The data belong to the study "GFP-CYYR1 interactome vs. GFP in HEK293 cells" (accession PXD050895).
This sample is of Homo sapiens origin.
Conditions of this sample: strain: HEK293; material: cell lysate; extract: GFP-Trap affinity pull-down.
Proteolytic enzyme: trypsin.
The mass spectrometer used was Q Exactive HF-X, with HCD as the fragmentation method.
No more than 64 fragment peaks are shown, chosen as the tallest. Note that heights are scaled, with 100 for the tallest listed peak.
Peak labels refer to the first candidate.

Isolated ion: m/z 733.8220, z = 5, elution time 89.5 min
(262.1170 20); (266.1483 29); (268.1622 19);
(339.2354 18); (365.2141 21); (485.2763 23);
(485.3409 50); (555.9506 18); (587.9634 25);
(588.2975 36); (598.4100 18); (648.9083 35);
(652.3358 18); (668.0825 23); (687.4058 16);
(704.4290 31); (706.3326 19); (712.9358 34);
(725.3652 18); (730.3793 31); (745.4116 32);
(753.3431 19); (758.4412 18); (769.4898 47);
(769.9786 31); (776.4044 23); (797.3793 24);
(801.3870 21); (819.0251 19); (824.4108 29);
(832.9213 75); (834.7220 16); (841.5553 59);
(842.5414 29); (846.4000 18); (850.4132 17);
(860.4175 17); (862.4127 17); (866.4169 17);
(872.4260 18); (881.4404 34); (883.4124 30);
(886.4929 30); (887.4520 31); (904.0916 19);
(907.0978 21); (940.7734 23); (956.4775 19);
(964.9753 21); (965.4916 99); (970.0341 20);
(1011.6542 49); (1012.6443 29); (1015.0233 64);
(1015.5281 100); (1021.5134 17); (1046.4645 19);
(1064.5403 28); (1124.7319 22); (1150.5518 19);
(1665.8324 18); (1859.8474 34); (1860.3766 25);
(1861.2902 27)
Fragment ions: 266.1483 = internal PPA, 268.1622 = internal PGL, 339.2354 = internal PLK, 365.2141 = internal PPAV, 485.3409 = y4, 587.9634 = b16^3+, 588.2975 = b16^3+ 13C, 648.9083 = y13^2+, 704.4290 = y14-NH3^2+, 712.9358 = y14^2+, 769.4898 = y15^2+, 819.0251 = y16^2+, 824.4108 = b15-NH3^2+, 832.9213 = b15^2+, 841.5553 = y8, 881.4404 = b16^2+, 904.0916 = y18^2+, 956.4775 = b18-H2O^2+, 965.4916 = b18^2+, 1011.6542 = y10, 1015.0233 = b19^2+, 1015.5281 = b19^2+ 13C, 1124.7319 = y11
Top candidate: FENIHTNNKPGLLGEPPAVVLQTALGIGSVLPLKK, high, 90%
Modifications: none
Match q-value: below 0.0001
Source protein: Ribonucleoprotein PTB-binding 2 (RAVER2, Q9HCJ3)
Residues: 425-459